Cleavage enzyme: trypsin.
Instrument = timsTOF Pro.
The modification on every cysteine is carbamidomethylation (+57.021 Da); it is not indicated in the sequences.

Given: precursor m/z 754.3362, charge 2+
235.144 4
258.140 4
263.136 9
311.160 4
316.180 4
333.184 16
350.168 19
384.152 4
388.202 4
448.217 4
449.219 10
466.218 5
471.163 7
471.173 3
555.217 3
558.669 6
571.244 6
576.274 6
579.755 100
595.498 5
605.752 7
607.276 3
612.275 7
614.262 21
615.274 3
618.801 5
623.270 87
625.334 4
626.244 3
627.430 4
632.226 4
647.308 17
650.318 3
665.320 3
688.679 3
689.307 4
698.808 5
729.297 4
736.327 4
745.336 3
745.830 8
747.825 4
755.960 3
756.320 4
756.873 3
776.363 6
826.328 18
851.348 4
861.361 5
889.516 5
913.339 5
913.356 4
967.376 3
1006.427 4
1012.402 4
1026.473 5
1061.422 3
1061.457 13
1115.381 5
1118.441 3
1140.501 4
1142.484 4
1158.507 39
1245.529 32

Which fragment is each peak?
333.184: y2
448.217: y3
576.274: y4
647.308: y5
1061.457: y9
1158.507: y10
579.755: y10^2
1245.529: y11
623.270: y11^2
263.136: b2
350.168: b3
861.361: b8
1140.501: y10-18
571.244: y10-17^2
614.262: y11-18^2
235.144: a2
745.336: p-18^2
745.830: p-17^2

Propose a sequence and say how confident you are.
VYSPGDNQAQDWK
Confidence: 99%